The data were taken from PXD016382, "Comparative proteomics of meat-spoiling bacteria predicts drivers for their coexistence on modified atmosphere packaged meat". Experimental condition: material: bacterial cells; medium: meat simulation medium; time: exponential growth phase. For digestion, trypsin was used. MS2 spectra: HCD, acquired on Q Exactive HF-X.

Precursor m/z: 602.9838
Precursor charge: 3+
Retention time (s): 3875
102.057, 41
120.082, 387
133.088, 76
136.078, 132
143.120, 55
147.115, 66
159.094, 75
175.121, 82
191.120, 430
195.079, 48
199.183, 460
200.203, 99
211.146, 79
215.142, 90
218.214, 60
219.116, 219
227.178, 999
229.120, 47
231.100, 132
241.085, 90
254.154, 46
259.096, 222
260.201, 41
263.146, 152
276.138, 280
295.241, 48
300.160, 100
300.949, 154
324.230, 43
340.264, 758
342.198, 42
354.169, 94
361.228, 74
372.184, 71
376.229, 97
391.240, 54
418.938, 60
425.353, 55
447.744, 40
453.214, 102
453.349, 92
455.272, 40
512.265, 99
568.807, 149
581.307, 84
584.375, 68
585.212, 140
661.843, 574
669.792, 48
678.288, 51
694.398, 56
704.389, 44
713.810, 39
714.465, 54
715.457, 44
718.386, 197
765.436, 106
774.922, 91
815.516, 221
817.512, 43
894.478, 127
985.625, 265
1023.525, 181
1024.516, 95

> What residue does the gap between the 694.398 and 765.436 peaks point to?
The two peaks differ by 71.038; this matches alanine (A), residue mass 71.037.

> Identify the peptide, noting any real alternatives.
EELIDAIEEALKYDR
P(correct): 99%

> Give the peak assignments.
175.12  y1
453.21  y3
581.31  y4
694.40  y5
765.44  y6
894.48  y7
447.74  y7 2+
1023.53  y8
512.27  y8 2+
568.81  y9 2+
661.84  y11 2+
718.39  y12 2+
774.92  y13 2+
259.10  b2
372.18  b3
241.09  b2-H2O
354.17  b3-H2O
102.06  a1
231.10  a2
300.16  int IDA
136.08  Y immonium
Likely co-fragmented peptide: AFGLTIPLMLK (2+), giving y1 147.12, b2 219.12, y2 260.20, b3 276.14, y3 391.24, y6 714.47, y7 815.52, y9 985.63